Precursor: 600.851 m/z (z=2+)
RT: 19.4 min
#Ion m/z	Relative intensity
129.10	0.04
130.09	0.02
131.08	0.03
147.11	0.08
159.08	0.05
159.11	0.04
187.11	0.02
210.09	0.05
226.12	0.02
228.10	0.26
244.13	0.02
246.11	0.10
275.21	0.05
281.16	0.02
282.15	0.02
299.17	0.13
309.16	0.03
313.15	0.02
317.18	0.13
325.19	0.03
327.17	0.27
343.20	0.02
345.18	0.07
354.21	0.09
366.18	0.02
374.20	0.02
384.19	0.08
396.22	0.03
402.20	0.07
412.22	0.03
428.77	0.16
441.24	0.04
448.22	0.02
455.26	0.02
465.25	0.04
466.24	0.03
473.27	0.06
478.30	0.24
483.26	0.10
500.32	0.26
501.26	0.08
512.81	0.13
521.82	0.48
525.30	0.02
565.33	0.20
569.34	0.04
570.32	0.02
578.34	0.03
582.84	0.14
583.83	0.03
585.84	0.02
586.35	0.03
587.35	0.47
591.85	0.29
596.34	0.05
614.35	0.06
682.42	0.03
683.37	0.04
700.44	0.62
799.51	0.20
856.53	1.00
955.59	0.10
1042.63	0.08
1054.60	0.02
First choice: ASSVGVLSPQKK
Confidence: 99%
Theoretical neutral mass: 1199.6874 Da | Explained intensity: 88% | Bond coverage: 10 of 11 | Observed mass: 1199.687 Da | Residues whose order the peaks leave open: P9-Q10
Peak assignments:
- 129.10: y1-H2O
- 130.09: y1-NH3
- 131.08: a2
- 147.11: y1
- 159.08: b2
- 159.11: int(SV-CO)
- 187.11: int(SV)
- 226.12: int(PQ)
- 228.10: b3-H2O
- 244.13: int(SVG)
- 246.11: b3
- 275.21: y2
- 313.15: int(SPQ)
- 317.18: a4
- 327.17: b4-H2O
- 343.20: int(SVGV)
- 345.18: b4
- 354.21: int(PQK)
- 374.20: a5
- 384.19: b5-H2O
- 402.20: b5
- 428.77: y8(2+)
- 441.24: int(SPQK)
- 478.30: y9(2+)
- 483.26: b6-H2O
- 500.32: y4
- 512.81: y10-H2O(2+)
- 521.82: y10(2+)
- 565.33: y11(2+)
- 569.34: y5-H2O
- 570.32: y5-NH3
- 587.35: y5
- 591.85: precursor-H2O(2+)
- 596.34: b7-H2O
- 614.35: b7
- 682.42: y6-H2O
- 683.37: b8-H2O
- 700.44: y6
- 799.51: y7
- 856.53: y8
- 955.59: y9
- 1042.63: y10
- 1054.60: b11

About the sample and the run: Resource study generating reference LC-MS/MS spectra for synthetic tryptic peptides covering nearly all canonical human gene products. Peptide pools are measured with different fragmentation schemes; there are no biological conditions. Sample details: run type: standard. The technique used to fragment the peptides was HCD. Sample: chemically synthesised peptides.